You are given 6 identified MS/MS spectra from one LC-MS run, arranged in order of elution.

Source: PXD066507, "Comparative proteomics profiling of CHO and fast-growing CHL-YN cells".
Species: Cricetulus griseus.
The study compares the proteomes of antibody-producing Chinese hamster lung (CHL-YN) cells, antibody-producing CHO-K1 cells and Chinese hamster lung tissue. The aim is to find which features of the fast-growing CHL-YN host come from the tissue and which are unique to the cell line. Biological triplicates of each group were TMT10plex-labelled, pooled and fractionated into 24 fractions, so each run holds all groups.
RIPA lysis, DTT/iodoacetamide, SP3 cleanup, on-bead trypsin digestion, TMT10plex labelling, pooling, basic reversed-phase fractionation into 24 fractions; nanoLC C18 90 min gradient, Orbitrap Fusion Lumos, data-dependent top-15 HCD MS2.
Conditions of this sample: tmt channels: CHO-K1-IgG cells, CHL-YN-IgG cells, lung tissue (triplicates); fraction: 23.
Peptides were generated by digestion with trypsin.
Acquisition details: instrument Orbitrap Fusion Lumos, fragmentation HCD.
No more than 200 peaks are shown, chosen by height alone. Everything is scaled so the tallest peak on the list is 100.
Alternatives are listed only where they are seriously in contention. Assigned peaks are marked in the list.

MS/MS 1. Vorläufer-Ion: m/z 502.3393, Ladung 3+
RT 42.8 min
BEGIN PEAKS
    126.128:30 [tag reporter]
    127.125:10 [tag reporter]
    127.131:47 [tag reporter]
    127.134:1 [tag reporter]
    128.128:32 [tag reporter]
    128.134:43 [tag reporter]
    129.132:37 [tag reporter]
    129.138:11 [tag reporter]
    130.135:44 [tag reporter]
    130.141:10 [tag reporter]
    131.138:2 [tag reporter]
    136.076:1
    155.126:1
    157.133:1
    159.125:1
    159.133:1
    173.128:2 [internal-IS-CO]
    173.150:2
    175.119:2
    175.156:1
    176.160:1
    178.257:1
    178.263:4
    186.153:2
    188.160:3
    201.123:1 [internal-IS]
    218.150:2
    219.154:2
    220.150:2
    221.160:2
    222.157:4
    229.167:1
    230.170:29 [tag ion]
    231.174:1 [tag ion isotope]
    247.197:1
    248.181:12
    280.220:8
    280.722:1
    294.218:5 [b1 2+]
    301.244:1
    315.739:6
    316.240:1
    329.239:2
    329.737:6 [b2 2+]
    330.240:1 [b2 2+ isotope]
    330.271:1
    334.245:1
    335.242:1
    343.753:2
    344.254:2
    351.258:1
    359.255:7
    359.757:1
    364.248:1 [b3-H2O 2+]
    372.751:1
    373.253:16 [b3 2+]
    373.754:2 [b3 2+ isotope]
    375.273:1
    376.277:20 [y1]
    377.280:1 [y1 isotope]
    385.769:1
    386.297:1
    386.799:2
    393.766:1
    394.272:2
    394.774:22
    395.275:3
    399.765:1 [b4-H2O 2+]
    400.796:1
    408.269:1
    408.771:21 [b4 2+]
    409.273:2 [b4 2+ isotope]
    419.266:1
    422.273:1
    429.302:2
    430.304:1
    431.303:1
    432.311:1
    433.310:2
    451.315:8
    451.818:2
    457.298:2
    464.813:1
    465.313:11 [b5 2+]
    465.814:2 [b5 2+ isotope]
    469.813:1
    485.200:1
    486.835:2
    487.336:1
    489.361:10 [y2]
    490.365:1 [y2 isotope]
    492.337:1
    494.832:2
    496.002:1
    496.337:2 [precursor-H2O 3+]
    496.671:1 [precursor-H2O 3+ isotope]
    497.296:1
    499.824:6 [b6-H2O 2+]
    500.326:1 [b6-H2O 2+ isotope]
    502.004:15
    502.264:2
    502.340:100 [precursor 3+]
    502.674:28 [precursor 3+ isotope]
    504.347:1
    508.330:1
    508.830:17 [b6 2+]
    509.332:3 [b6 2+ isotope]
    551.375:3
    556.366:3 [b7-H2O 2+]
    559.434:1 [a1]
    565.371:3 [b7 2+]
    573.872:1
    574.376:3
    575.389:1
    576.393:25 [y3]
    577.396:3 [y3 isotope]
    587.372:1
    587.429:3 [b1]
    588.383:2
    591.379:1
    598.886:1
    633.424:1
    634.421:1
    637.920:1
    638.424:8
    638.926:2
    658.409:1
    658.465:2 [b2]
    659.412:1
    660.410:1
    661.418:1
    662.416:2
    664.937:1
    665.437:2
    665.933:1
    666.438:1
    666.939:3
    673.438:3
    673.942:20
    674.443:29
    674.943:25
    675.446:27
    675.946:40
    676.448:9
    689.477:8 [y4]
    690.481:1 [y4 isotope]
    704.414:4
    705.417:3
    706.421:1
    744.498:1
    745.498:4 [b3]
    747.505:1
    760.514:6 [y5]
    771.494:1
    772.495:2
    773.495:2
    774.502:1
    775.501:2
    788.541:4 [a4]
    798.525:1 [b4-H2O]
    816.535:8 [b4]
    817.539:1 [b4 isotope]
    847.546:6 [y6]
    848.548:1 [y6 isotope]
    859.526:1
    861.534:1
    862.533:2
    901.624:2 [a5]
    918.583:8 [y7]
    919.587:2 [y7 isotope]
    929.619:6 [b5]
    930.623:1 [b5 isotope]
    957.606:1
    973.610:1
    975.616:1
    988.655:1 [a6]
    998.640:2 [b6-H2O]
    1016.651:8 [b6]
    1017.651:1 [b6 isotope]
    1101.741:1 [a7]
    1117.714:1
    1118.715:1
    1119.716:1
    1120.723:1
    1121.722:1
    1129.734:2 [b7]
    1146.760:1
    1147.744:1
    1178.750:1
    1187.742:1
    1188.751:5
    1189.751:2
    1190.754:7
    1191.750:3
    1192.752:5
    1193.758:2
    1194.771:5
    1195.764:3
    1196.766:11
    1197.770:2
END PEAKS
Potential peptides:
  [+229.1629]-K[+229.1629]ASAISIK[+229.1629]: very strong, 99%
Mass error: +0.2 ppm

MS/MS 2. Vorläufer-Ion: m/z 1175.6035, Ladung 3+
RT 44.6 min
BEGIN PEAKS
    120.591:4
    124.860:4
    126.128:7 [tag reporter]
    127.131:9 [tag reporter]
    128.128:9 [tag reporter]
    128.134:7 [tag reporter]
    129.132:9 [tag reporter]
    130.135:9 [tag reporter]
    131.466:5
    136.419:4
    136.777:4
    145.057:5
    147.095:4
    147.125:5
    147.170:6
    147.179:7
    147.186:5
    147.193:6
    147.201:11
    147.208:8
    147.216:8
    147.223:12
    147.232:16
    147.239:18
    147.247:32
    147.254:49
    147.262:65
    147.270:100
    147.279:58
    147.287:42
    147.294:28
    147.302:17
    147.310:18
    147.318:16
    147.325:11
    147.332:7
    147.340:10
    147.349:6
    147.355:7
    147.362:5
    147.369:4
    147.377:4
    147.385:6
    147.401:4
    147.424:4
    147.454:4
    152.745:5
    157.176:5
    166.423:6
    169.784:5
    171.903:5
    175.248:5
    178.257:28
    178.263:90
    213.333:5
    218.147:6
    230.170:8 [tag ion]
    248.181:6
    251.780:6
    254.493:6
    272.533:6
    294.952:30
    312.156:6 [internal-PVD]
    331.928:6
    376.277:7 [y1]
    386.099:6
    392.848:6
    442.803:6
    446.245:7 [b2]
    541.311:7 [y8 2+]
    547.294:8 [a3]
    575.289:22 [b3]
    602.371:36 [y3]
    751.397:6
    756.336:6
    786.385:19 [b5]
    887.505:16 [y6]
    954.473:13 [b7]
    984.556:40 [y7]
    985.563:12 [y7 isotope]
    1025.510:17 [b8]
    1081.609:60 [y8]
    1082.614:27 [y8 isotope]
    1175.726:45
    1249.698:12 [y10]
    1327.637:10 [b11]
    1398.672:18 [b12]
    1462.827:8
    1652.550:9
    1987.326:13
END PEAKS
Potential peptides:
  [+229.1629]-ESEPNPAASNTAPVDTTGVHAPAPPPSTPEK[+229.1629]: strong, 90%
Mass error: +1.4 ppm

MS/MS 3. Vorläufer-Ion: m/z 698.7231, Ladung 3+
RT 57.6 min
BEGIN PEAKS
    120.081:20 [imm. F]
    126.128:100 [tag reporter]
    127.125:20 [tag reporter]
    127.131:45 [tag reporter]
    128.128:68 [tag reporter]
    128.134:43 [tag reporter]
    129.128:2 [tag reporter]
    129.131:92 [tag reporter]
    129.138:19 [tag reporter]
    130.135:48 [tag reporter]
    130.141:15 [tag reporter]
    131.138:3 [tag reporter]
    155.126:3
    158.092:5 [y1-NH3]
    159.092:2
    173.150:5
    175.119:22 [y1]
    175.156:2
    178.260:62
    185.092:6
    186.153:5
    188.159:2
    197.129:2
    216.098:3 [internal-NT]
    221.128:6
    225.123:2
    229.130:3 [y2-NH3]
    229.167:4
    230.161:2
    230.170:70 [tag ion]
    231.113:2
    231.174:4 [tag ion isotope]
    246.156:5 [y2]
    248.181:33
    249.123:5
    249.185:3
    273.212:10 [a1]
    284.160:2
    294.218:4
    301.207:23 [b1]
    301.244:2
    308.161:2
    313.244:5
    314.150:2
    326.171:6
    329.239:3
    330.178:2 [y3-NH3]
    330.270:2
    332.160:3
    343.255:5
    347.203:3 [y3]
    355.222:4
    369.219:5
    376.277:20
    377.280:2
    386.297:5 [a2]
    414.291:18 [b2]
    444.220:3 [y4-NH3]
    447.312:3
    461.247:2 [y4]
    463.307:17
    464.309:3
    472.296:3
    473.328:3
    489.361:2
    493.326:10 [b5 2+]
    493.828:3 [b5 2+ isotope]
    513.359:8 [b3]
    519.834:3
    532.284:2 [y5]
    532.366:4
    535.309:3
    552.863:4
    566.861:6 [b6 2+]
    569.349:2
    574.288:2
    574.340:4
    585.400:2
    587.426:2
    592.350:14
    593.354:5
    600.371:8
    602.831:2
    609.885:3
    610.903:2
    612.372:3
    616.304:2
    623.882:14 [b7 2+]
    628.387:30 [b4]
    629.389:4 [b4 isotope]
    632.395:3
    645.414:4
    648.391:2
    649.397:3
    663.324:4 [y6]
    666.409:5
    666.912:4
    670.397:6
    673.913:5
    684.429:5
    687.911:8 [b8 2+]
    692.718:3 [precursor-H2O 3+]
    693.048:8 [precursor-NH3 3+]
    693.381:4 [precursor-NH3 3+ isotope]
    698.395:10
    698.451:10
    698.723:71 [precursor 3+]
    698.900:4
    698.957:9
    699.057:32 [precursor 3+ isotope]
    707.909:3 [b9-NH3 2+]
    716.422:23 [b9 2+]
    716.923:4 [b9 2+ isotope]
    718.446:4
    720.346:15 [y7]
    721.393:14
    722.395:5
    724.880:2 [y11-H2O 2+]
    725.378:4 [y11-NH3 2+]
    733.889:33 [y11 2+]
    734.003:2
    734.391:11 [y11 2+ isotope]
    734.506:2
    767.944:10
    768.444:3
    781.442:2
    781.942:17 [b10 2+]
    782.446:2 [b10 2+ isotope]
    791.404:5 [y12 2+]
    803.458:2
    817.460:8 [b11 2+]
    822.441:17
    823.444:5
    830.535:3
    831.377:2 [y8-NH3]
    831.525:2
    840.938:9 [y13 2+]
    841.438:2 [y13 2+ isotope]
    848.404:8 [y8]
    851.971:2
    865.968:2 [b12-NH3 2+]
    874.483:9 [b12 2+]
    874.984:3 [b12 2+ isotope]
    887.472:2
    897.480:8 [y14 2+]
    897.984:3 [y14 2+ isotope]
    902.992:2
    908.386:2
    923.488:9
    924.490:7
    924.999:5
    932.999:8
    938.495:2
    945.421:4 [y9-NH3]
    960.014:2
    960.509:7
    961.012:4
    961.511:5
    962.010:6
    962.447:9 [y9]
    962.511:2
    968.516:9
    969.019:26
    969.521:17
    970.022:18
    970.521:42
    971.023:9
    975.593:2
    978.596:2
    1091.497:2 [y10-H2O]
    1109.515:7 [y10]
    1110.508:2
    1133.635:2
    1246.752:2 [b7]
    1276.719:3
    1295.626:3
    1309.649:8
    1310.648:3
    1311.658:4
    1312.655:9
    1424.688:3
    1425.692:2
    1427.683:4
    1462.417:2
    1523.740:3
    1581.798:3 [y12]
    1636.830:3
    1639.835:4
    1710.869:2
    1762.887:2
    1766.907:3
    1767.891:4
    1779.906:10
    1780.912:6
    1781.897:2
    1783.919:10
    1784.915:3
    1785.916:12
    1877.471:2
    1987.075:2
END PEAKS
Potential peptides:
  [+229.1629]-ALVDK[+229.1629]FNQGMANTAR: very strong, 99%
Mass error: +0.8 ppm

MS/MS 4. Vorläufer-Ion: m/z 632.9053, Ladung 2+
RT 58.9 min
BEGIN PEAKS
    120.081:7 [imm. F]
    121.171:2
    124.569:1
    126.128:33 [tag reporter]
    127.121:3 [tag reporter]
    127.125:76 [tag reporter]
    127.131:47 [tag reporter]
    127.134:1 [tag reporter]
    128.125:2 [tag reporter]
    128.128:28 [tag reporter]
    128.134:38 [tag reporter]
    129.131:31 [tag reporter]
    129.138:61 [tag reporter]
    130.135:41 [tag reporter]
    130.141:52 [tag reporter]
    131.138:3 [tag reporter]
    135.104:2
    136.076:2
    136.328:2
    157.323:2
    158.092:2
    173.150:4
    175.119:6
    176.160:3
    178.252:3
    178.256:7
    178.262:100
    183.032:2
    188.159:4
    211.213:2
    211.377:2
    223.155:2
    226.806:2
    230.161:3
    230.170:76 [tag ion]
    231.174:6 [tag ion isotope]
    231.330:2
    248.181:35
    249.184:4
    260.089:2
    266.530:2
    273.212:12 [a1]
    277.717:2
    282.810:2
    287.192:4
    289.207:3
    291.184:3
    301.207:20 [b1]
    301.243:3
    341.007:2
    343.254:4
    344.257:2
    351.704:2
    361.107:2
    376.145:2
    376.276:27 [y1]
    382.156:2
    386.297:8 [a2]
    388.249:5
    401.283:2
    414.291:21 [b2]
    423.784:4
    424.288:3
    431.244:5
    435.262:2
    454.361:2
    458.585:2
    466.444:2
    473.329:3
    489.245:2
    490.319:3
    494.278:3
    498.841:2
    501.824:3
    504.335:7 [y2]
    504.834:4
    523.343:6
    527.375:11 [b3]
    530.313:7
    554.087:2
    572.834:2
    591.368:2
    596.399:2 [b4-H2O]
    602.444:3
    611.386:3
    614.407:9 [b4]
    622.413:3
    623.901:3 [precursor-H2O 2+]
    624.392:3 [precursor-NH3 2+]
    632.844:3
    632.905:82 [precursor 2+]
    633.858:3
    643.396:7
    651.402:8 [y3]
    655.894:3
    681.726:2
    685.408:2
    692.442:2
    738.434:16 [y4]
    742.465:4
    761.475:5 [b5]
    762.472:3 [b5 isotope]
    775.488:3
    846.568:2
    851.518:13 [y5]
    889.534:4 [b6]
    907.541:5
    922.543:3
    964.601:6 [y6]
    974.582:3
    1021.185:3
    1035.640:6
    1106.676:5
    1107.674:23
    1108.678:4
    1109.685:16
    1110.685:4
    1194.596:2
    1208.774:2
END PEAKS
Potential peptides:
  [+229.1629]-AIISFQK[+229.1629]: very strong, 99%
Mass error: +0.3 ppm
Source protein: Tetraspanin (Tspan8, A0A9J7F1S0)
Species: Cricetulus griseus

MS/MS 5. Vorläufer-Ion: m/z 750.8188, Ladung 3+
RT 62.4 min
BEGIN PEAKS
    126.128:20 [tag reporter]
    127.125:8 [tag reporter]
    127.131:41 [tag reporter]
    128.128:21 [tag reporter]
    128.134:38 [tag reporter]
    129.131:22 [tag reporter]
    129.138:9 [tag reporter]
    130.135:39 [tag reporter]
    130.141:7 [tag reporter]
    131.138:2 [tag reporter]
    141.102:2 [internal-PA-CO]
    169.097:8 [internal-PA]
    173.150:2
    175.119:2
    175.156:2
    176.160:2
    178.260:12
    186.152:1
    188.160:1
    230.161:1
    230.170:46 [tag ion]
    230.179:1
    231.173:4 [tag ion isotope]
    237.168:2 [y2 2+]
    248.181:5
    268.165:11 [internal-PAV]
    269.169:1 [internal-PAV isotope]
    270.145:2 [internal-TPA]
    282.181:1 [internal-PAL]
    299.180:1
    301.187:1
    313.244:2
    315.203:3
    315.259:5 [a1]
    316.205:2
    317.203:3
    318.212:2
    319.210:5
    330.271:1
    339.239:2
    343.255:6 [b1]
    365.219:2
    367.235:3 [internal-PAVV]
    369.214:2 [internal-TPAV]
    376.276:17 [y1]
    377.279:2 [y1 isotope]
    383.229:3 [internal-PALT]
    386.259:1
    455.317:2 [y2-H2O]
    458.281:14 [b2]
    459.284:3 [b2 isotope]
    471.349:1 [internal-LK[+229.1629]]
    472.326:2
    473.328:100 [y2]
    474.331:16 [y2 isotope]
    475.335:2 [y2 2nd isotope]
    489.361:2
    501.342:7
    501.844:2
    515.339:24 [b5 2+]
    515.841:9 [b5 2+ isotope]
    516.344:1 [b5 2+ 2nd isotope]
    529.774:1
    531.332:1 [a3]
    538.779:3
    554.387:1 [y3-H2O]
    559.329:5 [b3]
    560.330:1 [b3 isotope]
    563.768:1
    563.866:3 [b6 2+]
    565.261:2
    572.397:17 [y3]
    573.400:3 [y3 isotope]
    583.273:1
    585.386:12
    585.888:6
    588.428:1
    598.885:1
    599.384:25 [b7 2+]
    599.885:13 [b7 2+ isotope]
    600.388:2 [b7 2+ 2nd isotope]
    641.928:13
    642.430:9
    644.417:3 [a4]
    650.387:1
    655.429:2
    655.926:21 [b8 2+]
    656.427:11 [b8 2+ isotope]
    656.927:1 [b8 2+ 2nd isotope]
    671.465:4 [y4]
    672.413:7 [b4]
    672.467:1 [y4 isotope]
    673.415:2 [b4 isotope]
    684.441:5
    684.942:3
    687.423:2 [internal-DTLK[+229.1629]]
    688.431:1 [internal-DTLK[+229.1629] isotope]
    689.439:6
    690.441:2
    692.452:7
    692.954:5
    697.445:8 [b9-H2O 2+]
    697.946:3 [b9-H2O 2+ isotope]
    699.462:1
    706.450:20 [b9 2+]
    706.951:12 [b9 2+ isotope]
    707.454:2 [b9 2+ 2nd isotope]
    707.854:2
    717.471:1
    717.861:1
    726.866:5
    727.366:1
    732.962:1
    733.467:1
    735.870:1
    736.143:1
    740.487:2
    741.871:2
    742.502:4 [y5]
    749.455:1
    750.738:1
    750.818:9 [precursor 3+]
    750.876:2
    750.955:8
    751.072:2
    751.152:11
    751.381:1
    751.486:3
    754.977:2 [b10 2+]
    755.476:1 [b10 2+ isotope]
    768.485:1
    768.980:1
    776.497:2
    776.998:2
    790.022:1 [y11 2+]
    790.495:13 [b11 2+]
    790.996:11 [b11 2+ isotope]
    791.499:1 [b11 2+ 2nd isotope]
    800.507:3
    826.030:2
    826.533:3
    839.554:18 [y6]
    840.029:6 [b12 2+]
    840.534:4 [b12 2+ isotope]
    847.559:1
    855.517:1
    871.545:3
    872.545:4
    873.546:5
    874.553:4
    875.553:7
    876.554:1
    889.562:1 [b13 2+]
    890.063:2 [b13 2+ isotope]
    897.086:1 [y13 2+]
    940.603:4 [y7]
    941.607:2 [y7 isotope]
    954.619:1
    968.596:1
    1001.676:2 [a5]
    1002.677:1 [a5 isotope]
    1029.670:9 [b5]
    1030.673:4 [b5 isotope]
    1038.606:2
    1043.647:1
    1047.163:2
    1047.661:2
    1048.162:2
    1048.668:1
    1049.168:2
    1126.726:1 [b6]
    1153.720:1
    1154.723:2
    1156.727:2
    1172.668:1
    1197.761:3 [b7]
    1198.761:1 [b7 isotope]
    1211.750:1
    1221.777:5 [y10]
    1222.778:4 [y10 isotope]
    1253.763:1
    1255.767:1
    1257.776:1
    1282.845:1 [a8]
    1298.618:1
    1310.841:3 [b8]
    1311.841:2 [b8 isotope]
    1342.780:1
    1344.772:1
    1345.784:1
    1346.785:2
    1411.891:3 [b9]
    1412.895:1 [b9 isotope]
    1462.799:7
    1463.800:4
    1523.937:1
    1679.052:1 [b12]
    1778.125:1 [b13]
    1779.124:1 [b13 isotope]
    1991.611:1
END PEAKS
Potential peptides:
  [+229.1629]-LDTLK[+229.1629]PALTPAVVPK[+229.1629]: very strong, 99%
Mass error: +0.6 ppm
Source protein: Death-inducer obliterator 1 (Dido1, A0A9J7G446)
Species: Cricetulus griseus

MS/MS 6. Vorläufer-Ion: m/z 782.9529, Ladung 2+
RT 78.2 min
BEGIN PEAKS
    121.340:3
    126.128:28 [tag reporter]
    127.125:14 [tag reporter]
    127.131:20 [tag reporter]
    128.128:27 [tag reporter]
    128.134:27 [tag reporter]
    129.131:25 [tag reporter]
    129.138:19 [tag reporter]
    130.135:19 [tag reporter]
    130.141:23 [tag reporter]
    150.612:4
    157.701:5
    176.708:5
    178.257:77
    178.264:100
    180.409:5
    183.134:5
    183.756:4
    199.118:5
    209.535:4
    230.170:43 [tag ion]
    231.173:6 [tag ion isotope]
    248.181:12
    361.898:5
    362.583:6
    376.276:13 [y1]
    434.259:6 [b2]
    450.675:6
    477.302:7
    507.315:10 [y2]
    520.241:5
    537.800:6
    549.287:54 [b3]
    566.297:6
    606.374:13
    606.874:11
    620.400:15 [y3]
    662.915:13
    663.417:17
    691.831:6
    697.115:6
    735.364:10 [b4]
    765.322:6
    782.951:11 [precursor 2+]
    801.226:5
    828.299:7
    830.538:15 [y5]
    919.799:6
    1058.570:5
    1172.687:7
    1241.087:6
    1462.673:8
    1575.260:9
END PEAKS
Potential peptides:
  [+229.1629]-GFDWPLLMK[+229.1629]: very strong, 99%
Mass error: +1.5 ppm